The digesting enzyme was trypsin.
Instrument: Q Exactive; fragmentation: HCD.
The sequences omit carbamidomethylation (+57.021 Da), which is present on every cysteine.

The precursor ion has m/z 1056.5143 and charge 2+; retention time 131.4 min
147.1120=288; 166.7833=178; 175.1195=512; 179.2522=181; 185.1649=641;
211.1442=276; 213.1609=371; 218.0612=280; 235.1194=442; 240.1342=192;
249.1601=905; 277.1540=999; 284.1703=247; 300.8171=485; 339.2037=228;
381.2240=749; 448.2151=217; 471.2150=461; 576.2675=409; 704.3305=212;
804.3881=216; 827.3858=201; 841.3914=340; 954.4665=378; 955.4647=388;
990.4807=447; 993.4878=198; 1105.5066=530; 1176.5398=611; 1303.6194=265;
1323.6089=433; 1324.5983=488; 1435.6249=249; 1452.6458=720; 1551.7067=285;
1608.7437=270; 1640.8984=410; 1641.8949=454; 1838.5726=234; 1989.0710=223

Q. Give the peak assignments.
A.
147.1120  y1
284.1703  y2
381.2240  y3
990.4807  y8
1105.5066  y9
1176.5398  y10
1323.6089  y11
1452.6458  y12
1551.7067  y13
1608.7437  y14
277.1540  b2
1435.6249  y12-NH3
249.1601  a2
235.1194  PH internal

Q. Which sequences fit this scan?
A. YLLNGVEFADSFNFNPHK
Match probability: 99%

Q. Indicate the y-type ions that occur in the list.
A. y1, y2, y3, y8, y9, y10, y11, y12, y13 and y14.